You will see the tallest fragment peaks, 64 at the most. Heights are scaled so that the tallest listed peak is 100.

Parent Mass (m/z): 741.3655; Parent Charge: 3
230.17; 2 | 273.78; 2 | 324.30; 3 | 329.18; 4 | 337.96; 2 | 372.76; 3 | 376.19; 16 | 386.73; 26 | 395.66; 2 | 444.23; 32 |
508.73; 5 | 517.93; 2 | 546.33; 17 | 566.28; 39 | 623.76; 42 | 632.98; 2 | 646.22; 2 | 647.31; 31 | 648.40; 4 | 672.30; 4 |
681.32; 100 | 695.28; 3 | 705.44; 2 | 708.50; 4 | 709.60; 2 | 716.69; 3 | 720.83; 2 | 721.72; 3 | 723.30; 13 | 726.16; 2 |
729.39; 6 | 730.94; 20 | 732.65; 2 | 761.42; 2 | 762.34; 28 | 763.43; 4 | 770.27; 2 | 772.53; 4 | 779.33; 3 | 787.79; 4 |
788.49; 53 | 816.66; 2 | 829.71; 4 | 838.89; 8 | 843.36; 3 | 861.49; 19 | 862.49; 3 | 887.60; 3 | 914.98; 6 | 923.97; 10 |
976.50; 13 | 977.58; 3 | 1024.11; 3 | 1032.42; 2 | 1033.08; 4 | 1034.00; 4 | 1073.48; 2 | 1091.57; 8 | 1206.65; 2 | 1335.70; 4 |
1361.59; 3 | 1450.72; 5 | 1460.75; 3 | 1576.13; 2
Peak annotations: y1 (376.19); y2 2+ (273.78); y3 (647.31); y3 2+ (324.30); y4 (762.34); y5 (861.49); y6 (976.50); y7 (1091.57); y8 (1206.65); y9 (1335.70); y10 (1450.72); b4 2+ (329.18); b5 (772.53); b5 2+ (386.73); b6 (887.60); b6 2+ (444.23); b7 2+ (508.73); b8 2+ (566.28); b9 2+ (623.76); b10 (1361.59); b10 2+ (681.32); b11 (1460.75); b11 2+ (730.94); b12 2+ (788.49); b14 2+ (923.97); b10-H2O 2+ (672.30); b12-H2O 2+ (779.33); b14-H2O 2+ (914.98); y2 or y7 2+ (546.33); b13 2+ or y12-H2O 2+ (838.89); y3 isotope (648.40); y4 isotope (763.43); y5 isotope (862.49); y6 isotope (977.58)
Top hit: [TMT6plex]-RAAEDDEDDDVDTK[Acetyl]K[TMT6plex] - 99%
PTMs: a TMT 6/10/11-plex tag on the N-terminus, acetylation on K14 and a TMT 6/10/11-plex tag on K15
Theoretical neutral mass: 2221.0752 Da
Backbone bonds with an ion: 11 of 14
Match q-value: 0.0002
Protein: Prothymosin alpha (PTMA, P06454)
Protein positions: 90-104
Taxon: Homo sapiens
Measured neutral mass: 2221.075 Da
Order taken from the database: R1-E4

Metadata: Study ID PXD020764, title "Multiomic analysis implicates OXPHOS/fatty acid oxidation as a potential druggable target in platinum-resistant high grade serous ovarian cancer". The sample material stems from Homo sapiens. Sample conditions: material: cells; health: high grade serous ovarian cancer; extract: acetyl-lysine peptide enrichment (acetylome); multiplexed conditions: cell line pairs (platinum-sensitive and resistant), carboplatin 8 h, 24 h or vehicle, plus bridge channel. Protein digestion was performed with trypsin. Measured on Orbitrap Fusion (CID). Fragment m/z values are accurate only to about 0.5.